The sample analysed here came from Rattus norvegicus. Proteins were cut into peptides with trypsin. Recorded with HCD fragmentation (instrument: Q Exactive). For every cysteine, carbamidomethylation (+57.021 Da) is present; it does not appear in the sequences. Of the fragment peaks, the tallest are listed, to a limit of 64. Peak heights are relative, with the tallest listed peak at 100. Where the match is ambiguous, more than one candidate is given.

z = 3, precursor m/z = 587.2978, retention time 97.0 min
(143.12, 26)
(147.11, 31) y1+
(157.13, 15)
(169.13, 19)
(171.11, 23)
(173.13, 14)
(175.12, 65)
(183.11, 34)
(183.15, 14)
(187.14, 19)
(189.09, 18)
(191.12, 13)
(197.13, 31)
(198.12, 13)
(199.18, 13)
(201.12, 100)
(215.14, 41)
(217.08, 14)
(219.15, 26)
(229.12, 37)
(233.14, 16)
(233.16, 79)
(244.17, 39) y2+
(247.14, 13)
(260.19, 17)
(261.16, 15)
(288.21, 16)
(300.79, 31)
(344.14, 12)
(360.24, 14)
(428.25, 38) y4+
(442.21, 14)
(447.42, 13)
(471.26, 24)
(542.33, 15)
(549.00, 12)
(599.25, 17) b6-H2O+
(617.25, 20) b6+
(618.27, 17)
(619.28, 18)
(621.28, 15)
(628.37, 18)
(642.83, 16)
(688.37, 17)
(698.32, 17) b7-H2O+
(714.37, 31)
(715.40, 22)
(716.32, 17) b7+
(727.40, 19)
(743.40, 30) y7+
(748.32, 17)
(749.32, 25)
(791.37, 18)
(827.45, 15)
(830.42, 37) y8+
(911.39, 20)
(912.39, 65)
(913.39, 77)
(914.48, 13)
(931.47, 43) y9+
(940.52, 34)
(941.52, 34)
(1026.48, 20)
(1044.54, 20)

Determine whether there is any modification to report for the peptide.
Yes. To report: oxidation on M1.

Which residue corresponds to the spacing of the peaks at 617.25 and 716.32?
They sit 99.07 apart, and that matches valine (V) (residue mass 99.07).

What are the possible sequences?
M[Oxidation]GPDTVVITSSDLPSPK (99%)

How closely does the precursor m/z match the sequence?
With a calculated m/z of 587.2976, the error comes to +0.3 ppm.

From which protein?
Pyridoxal kinase (Pdxk, O35331), residues 178 to 194; it is shared, with other genes numbering 2.